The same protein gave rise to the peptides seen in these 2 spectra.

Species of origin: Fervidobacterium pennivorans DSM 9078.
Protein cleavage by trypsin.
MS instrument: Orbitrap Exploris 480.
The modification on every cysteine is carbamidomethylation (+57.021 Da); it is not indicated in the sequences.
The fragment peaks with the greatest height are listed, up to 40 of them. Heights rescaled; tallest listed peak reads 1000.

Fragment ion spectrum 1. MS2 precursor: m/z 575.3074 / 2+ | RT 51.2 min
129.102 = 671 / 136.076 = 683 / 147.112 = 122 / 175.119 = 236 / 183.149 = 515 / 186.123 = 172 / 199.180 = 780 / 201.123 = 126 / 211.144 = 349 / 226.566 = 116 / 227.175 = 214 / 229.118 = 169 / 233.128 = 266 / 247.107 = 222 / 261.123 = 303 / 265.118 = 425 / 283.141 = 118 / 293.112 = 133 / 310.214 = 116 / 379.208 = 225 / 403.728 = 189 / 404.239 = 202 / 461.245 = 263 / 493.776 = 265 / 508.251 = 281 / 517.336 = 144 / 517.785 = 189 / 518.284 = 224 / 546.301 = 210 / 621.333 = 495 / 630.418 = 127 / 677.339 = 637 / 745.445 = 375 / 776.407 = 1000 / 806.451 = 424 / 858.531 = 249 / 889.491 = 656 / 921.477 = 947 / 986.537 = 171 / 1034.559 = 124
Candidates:
1) YPIVMNSVAR - firm, 99%
Peak labels: y1 = 175.12, y5 = 546.30, y6 = 677.34, y7 = 776.41, y8 = 889.49, y9 = 986.54, y9++ = 493.78, b2 = 261.12, a2 = 233.13, internal PIV = 310.21, immonium Y = 136.08
Further peaks fit a co-eluting peptide: EYIDILKEK/2 at m/z 575.82, with y1 = 147.11, b2 = 293.11, y4 = 517.34, y5 = 630.42, y6 = 745.45, y7 = 858.53

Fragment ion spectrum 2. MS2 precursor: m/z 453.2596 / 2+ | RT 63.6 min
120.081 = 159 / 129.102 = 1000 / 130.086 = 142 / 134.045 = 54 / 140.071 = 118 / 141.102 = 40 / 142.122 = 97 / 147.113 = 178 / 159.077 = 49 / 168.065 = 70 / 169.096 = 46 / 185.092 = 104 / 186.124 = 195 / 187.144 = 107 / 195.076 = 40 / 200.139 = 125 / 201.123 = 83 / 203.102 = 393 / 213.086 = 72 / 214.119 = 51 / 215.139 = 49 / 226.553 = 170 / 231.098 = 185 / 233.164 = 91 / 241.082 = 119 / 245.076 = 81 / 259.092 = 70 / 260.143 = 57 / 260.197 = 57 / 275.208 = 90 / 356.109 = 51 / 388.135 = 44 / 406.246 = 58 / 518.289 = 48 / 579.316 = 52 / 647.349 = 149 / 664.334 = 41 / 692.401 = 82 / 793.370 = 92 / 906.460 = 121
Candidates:
1) NVLTSMLK - firm, 98%
Peak labels: y1 = 147.11, y2 = 260.20, y5 = 579.32, y6 = 692.40, b2 = 214.12, y1-H2O = 129.10, y1-NH3 = 130.09, a2 = 186.12

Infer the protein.
Malonyl CoA-acyl carrier protein transacylase (Ferpe_0888, H9UBV7).

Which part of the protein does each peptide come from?
YPIVMNSVAR (218-227), NVLTSMLK (271-278).

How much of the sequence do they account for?
Residue count: 18 covered of 304 total (6%).